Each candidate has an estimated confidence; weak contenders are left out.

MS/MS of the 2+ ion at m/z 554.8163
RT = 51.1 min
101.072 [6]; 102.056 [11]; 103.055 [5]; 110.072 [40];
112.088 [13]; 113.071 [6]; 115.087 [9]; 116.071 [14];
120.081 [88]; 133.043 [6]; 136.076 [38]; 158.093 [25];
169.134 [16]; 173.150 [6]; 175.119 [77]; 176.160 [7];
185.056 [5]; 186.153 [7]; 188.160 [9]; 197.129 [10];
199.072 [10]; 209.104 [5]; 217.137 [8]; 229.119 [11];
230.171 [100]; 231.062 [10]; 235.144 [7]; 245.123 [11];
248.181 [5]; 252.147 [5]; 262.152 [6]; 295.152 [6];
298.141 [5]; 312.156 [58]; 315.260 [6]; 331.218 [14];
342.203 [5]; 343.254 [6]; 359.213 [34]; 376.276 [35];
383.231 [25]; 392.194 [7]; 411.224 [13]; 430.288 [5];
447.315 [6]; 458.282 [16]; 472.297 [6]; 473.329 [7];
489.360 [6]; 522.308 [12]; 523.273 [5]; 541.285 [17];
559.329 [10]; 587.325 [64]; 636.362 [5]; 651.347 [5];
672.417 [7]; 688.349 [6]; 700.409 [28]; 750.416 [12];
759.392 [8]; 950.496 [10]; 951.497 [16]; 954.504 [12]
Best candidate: (tmt)-EVELFSR - 98%
Mods: a TMT 6/10/11-plex tag on the N-terminus
Monoisotopic mass: 1107.6127 Da
Precursor mass error: +4.8 ppm
Share of listed intensity explained: 52%
Bond coverage: 6 of 6
Precursor neutral mass: 1107.618 Da
Interpreted peaks: intact tag at 230.171 | Imm-F at 120.081 | y1 at 175.119 | b3 at 587.325 | b1 at 359.213 | b4 at 700.409 | y1-NH3 at 158.093 | b2 at 458.282 | a1 at 331.218 | Imm-R-NH3 at 112.088 | y4 at 522.308 | y6 at 750.416 | y2-NH3 at 245.123 | Imm-E at 102.056 | a3 at 559.329 | y3-NH3 at 392.194 | a4 at 672.417 | y2 at 262.152 | y5 at 651.347 | a2 at 430.288 | int. VEL at 342.203

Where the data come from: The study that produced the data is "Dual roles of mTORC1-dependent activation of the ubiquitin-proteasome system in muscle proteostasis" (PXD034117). The sample was obtained from Mus musculus. Experimental condition: material: skeletal muscle. Digestion: trypsin. Tandem mass spectra were obtained on Q Exactive HF.